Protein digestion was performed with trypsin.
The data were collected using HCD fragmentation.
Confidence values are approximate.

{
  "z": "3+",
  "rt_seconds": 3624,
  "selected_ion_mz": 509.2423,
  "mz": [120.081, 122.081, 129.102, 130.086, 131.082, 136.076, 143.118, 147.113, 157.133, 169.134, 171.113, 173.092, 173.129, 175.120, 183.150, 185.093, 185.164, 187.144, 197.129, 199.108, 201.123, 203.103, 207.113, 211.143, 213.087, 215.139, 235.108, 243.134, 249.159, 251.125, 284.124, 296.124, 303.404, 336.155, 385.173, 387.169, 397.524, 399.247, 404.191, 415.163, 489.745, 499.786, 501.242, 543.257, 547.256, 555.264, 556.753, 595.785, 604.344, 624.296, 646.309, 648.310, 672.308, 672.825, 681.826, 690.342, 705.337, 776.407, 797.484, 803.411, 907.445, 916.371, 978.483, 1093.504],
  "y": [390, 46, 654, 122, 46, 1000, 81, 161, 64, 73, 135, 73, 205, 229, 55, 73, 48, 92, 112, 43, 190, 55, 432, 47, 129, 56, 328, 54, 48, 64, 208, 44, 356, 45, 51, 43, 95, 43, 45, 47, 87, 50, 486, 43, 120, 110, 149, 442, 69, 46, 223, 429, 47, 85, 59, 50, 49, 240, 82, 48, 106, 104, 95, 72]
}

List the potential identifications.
{"YATPDAMKFPNDR": "secure"}

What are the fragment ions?
ion	m/z
imm F	120.081
imm Y	136.076
int(TP-CO)	171.113
int(AT)	173.092
y1	175.120
int(PD-CO)	185.093
int(TP)	199.108
a2	207.113
int(PD)	213.087
b2	235.108
y4++	251.125
int(PDA)	284.124
b3	336.155
int(ATPD)	385.173
y10+++	397.524
y3	404.191
int(PDAM)	415.163
y8++	489.745
y4	501.242
int(PDAMK)	543.257
y9++	547.256
y10++	595.785
y11++	646.309
y5	648.310
y12-H2O++	672.825
y12++	681.826
y6	776.407
y7	907.445
y8	978.483
y9	1093.504